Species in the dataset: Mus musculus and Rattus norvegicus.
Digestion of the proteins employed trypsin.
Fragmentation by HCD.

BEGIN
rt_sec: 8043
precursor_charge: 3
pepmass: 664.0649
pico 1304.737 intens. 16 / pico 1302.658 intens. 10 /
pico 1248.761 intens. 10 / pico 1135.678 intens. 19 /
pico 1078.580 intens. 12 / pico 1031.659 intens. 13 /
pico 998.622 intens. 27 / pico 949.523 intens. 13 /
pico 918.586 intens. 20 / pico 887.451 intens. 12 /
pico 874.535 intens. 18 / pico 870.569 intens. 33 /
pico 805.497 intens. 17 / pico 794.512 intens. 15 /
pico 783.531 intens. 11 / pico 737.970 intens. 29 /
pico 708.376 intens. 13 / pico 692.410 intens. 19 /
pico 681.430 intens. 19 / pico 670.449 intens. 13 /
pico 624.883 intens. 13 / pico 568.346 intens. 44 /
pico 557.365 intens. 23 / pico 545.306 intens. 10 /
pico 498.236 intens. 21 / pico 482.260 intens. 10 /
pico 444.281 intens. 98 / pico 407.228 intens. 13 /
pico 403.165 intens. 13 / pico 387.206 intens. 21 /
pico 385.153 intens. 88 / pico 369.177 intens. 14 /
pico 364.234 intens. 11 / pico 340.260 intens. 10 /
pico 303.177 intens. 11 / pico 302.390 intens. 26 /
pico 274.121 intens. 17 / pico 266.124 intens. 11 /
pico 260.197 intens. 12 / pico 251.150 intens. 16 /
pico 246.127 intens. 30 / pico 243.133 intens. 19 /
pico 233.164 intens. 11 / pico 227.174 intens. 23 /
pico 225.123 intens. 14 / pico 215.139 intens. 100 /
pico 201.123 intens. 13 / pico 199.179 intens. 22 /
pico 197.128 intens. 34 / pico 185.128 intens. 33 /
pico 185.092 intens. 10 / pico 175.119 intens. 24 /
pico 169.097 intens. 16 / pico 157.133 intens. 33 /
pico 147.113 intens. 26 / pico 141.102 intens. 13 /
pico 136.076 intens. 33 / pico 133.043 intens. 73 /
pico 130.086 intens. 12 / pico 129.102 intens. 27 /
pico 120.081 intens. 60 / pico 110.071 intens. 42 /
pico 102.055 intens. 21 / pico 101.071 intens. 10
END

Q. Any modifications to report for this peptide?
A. Yes, carbamidomethylation on C3.

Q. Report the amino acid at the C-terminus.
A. The residue is lysine (K).

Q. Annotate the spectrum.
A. y1 (147.113) | y2 (260.197) | y4 (444.281) | y5 (557.365) | y6 (670.449) | y7 (783.531) | y8 (870.569) | y9 (998.622) | y10 (1135.678) | y10(2+) (568.346) | y11 (1248.761) | y11(2+) (624.883) | y12(2+) (681.430) | y13(2+) (737.970) | y14(2+) (794.512) | y15(2+) (874.535) | b2 (243.133) | b3 (403.165) | y1-18 (129.102) | y1-17 (130.086) | b2-18 (225.123) | b3-18 (385.153) | b4-18 (498.236) | a1 (102.055) | a2 (215.139) | internal-PS (185.092) | internal-LL-28 (199.179) | internal-SL (201.123) | internal-LL (227.174) | internal-LC(cam)-28 (246.127) | internal-LH (251.150) | internal-HQ (266.124) | internal-LC(cam) (274.121) | internal-LLL (340.260) | internal-LLH (364.234) | internal-LC(cam)L (387.206) | immonium Q (101.071) | immonium H (110.071) | immonium C(cam) (133.043)

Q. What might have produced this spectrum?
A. ELC(cam)LLLLHQSLLLPSLK
Confidence: almost certain, 99%
Alternatives: none found

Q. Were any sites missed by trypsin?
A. Zero.

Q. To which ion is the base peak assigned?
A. m/z 215.139 is assigned as a2, that is, the first 2 residues (EL), charge 1+, minus CO.

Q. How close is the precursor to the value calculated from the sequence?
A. The calculated m/z is 664.0638, so the error is +1.6 ppm.